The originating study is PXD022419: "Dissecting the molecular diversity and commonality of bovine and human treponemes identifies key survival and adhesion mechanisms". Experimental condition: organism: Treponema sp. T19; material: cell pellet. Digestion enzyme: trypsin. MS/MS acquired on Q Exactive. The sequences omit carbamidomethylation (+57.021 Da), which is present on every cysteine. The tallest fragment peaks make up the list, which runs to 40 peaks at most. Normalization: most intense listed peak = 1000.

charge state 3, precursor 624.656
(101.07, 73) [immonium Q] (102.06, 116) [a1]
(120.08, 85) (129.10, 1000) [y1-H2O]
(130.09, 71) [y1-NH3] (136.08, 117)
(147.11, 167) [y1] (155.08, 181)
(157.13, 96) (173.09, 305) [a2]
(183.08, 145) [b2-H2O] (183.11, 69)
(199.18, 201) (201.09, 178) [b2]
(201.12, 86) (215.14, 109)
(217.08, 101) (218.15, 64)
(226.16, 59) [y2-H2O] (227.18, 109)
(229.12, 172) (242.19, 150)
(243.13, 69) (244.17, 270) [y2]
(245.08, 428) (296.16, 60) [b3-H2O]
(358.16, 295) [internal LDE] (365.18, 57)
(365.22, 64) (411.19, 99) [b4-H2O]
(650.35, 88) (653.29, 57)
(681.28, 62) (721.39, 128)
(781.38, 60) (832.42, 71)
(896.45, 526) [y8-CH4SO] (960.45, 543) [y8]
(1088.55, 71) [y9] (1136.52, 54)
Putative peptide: EALDEILKPENM(+15.99)TQPK
Conf.: 90%
Could also be: none found
Mods: oxidation on M12
Molecular formula: C80H134N20O29S
Calculated monoisotopic mass: 1870.9346 Da
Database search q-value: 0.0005
Protein match: Aspartate ammonia-lyase (HMPREF9195_00168, A0AA87NP35)
Observed mass: 1870.946 Da